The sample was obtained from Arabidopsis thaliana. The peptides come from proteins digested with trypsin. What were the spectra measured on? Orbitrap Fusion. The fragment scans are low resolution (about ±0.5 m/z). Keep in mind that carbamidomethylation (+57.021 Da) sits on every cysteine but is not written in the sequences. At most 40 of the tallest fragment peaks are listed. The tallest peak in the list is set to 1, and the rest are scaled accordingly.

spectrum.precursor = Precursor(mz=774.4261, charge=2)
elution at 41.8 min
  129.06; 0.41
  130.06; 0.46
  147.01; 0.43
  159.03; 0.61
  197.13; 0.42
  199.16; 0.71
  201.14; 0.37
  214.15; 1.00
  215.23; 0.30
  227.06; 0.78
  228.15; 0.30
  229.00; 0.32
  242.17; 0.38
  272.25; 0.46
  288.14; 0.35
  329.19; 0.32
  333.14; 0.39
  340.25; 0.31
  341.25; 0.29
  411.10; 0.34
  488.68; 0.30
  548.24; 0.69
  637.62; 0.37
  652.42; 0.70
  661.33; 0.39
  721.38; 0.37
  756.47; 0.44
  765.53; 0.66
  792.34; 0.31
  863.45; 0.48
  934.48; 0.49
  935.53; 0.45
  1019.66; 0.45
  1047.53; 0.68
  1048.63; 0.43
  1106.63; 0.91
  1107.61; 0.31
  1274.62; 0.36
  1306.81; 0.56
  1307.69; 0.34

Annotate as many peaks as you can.
129.06: y1-18
147.01: y1
159.03: W immonium
214.15: a2
242.17: b2
329.19: b3
548.24: y4
661.33: y5
765.53: parent-18^2
1019.66: y9
1106.63: y10
1107.61: y10+i
1306.81: y12
1307.69: y12+i

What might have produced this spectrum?
  QLSLSSGTLINWTK | 90%
  LQSLSSGTLINWTK | 5%
The order of two neighbouring residues is in doubt.

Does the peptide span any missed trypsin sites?
No missed cleavages.

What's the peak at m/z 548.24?
Ion y4 is the peak at m/z 548.24: the last 4 residues (NWTK), charge 1+.